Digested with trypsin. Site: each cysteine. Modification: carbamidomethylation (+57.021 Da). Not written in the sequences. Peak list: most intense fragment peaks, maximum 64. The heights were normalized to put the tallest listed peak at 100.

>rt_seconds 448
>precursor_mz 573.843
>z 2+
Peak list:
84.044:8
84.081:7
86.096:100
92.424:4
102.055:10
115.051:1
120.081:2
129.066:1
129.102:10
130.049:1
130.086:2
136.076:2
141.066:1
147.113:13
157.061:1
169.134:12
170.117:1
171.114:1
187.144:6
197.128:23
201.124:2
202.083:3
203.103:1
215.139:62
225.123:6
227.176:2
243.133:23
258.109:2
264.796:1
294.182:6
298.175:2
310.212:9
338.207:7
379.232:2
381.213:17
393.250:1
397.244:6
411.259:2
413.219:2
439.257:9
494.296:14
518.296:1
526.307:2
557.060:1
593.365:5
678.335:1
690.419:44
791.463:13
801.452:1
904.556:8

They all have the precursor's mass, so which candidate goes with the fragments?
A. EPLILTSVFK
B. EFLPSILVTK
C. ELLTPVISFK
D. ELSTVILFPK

C = ELLTPVISFK. Counting the matched b and y ions gives 3 for A, 2 for B, 9 for C and 3 for D.

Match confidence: confident
Peak labels:
immonium L/I 86.096
a2 215.139
y6 690.419
b2 243.133
int(PV) 197.128
y3 381.213
y4 494.296
y7 791.463
y1 147.113
int(PV-CO) 169.134
a1 102.055
y1-H2O 129.102
int(PVI) 310.212
b4-H2O 439.257
immonium E-H2O 84.044
y8 904.556
b3-H2O 338.207
immonium K-NH3 84.081
b2-H2O 225.123
y2 294.182
int(PVIS) 397.244
y5 593.365
y1-NH3 130.086
int(TPV) 298.175
int(LTPV) 411.259
int(LL) 227.176
int(IS) 201.124
immonium F 120.081